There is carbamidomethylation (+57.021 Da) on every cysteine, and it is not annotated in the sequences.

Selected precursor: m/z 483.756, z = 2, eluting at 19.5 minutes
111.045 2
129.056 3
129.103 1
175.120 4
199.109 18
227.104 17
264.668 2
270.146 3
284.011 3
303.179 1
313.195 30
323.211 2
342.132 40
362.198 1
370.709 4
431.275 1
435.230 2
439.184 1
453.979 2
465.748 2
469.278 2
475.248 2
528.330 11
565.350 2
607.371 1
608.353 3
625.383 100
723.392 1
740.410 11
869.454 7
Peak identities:
m/z 175.120: y1+ +R
m/z 303.179: y2+ +Q
m/z 431.275: y3+ +K
m/z 528.330: y4+ +P
m/z 264.668: y4++
m/z 625.383: y5+ +P
m/z 313.195: y5++
m/z 740.410: y6+ +D
m/z 370.709: y6++
m/z 869.454: y7+ +E
m/z 435.230: y7++
m/z 227.104: b2+ +PE
m/z 342.132: b3+ +D
m/z 439.184: b4+ +P
m/z 608.353: y5-NH3+
m/z 362.198: y6-NH3++
m/z 199.109: a2+
m/z 475.248: precursor-NH3++
m/z 323.211: int. PPK
Peptide candidates: {"PEDPPKQR": 0.99}
PTMs: none; Formula: C41H67N13O14; Matched intensity: 92%; Protein: Tumor necrosis factor alpha-induced protein 3 (TNFAIP3, P21580); Order not shown by the fragments: none

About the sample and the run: The sample analysed here came from Homo sapiens. Fragmentation by HCD.